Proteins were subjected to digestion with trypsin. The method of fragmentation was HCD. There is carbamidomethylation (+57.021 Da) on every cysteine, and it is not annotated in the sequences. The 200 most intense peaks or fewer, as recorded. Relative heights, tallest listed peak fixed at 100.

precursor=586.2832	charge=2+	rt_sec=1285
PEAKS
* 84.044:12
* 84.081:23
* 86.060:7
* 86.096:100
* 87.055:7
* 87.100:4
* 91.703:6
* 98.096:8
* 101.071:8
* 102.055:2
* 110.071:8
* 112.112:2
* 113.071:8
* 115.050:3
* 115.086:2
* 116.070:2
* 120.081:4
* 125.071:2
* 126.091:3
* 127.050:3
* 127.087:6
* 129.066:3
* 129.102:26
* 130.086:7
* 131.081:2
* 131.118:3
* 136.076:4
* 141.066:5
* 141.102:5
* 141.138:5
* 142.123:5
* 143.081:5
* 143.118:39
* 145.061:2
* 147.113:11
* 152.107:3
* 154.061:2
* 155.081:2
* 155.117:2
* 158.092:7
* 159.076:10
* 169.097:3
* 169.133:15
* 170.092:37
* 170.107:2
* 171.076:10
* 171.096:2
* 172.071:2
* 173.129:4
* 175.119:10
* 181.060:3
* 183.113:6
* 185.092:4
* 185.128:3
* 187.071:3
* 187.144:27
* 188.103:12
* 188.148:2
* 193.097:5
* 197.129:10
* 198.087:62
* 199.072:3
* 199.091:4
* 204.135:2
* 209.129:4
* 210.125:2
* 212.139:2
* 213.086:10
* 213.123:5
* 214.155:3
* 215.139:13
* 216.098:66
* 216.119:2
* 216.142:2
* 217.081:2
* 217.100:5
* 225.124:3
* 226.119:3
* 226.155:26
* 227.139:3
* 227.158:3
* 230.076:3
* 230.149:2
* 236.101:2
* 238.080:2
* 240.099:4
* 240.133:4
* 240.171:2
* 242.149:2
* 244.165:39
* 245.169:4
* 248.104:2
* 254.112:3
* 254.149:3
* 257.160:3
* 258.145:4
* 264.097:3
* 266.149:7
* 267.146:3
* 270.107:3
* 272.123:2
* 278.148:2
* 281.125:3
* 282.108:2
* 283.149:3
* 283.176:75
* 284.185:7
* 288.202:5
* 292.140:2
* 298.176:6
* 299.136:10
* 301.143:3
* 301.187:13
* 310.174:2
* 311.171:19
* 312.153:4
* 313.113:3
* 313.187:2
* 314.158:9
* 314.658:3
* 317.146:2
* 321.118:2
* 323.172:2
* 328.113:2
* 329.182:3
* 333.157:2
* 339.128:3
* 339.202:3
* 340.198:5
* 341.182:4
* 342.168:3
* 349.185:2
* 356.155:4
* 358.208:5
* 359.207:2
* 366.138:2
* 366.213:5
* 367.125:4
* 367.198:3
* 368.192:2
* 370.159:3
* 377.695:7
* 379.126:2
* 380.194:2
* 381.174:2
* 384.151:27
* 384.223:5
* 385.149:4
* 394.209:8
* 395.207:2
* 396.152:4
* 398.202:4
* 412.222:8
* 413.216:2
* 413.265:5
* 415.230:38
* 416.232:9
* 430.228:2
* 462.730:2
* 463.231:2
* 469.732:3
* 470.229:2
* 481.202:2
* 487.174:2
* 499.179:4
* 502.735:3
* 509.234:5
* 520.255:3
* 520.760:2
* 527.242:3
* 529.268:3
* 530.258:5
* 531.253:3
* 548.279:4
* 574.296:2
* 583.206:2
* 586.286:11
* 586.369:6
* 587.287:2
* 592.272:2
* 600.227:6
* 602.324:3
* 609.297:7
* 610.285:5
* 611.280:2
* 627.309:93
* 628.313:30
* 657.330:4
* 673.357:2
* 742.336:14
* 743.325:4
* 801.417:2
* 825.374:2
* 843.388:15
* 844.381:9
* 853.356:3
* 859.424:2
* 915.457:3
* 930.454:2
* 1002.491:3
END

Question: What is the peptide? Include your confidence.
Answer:
  GGTLTDPDGNPK [99%]

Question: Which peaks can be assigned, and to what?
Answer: 147.113: y1 +K | 244.165: y2 +P | 358.208: y3 +N | 415.230: y4 +G | 530.258: y5 +D | 627.309: y6 +P | 314.158: y6^2 | 742.336: y7 +D | 843.388: y8 +T | 115.050: b2 +GG | 216.098: b3 +T | 329.182: b4 +L | 430.228: b5 +T | 129.102: y1-H2O | 130.086: y1-NH3 | 226.155: y2-H2O | 227.139: y2-NH3 | 340.198: y3-H2O | 341.182: y3-NH3 | 398.202: y4-NH3 | 609.297: y6-H2O | 610.285: y6-NH3 | 825.374: y8-H2O | 469.732: y9-H2O^2 | 520.255: y10-H2O^2 | 198.087: b3-H2O | 311.171: b4-H2O | 412.222: b5-H2O | 527.242: b6-H2O | 87.055: a2 | 188.103: a3 | 301.187: a4 | 586.286: precursor^2 | 131.081: int GT-CO | 141.066: int GT-H2O | 159.076: int GT | 172.071: int GN | 185.092: int DP-CO | 187.144: int TL-CO | 197.129: int TL-H2O | 199.072: int TD-H2O | 213.086: int DP | 215.139: int TL | 217.081: int TD | 270.107: int PDG | 328.113: int DPD | 384.151: int PDGN | 481.202: int PDGNP | 84.081: imm K-NH3 | 86.096: imm L/I | 87.100: imm L/I 13C | 188.148: int TL-CO 13C | 199.091: b3-H2O 13C | 216.142: int TL 13C | 227.158: y2-H2O 13C | 245.169: y2 13C | 314.658: y6^2 13C | 416.232: y4 13C | 470.229: y9-H2O^2 13C | 520.760: y10-H2O^2 13C | 628.313: y6 13C